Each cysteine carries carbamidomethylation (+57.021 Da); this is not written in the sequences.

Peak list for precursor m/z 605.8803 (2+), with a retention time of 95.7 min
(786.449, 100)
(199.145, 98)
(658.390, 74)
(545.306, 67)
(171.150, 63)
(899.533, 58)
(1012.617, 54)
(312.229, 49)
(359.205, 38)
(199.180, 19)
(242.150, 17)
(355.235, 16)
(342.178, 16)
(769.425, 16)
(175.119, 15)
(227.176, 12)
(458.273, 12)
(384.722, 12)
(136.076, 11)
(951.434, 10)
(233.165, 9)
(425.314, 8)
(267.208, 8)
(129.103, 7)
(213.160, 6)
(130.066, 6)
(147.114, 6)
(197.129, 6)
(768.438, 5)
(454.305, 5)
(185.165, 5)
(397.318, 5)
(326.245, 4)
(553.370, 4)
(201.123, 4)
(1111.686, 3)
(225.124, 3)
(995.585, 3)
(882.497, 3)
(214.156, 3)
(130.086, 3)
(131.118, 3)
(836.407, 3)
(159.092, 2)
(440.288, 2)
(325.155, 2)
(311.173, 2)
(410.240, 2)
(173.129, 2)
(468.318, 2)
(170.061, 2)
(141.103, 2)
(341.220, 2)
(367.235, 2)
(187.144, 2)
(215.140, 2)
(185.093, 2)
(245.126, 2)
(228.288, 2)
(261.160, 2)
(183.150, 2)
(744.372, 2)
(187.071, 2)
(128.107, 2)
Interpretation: VVLLQISVPSR
Confidence: very high
Lower-ranked matches: none close
Modifications: none
Explained intensity: 88%
Cleavages seen: 9 of 10
Measured neutral mass: 1209.746 Da
Order not shown by the fragments: P9-S10
Annotated peaks:
(786.449, 100) y7
(199.145, 98) b2
(658.390, 74) y6
(545.306, 67) y5
(171.150, 63) a2
(899.533, 58) y8
(1012.617, 54) y9
(312.229, 49) b3
(359.205, 38) y3
(199.180, 19) internal LL-CO
(242.150, 17) internal LQ
(355.235, 16) internal LLQ
(342.178, 16) y3-NH3
(769.425, 16) y7-NH3
(175.119, 15) y1
(227.176, 12) internal LL
(458.273, 12) y4
(384.722, 12) y7-H2O^2
(136.076, 11) ?
(951.434, 10) ?
(233.165, 9) ?
(425.314, 8) b4
(267.208, 8) ?
(129.103, 7) ?
(213.160, 6) internal VL
(130.066, 6) ?
(147.114, 6) ?
(197.129, 6) internal VP
(768.438, 5) y7-H2O
(454.305, 5) internal VLLQ
(185.165, 5) internal VL-CO
(397.318, 5) a4
(326.245, 4) internal VLL
(553.370, 4) b5
(201.123, 4) internal IS
(1111.686, 3) y10
(225.124, 3) ?
(995.585, 3) y9-NH3
(882.497, 3) ?
(214.156, 3) internal LQ-CO
(130.086, 3) ?
(131.118, 3) ?
(836.407, 3) ?
(159.092, 2) ?
(440.288, 2) ?
(325.155, 2) ?
(311.173, 2) ?
(410.240, 2) ?
(173.129, 2) internal IS-CO
(468.318, 2) internal LLQI
(170.061, 2) ?
(141.103, 2) ?
(341.220, 2) ?
(367.235, 2) ?
(187.144, 2) ?
(215.140, 2) ?
(185.093, 2) internal PS
(245.126, 2) y2-NH3
(228.288, 2) ?
(261.160, 2) ?
(183.150, 2) ?
(744.372, 2) ?
(187.071, 2) ?
(128.107, 2) ?

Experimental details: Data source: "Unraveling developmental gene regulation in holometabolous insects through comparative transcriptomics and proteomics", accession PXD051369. Source species: Bombyx mori. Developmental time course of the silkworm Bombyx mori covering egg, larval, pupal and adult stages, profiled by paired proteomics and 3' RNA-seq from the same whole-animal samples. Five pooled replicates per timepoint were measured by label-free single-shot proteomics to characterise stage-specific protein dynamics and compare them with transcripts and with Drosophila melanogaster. Recorded for this sample: material: whole animal; time: pupa, day 3 post-pupation; stage: pupa. The digestion used trypsin. Mass spectrometer: Orbitrap Exploris 480. Fragmentation method: HCD.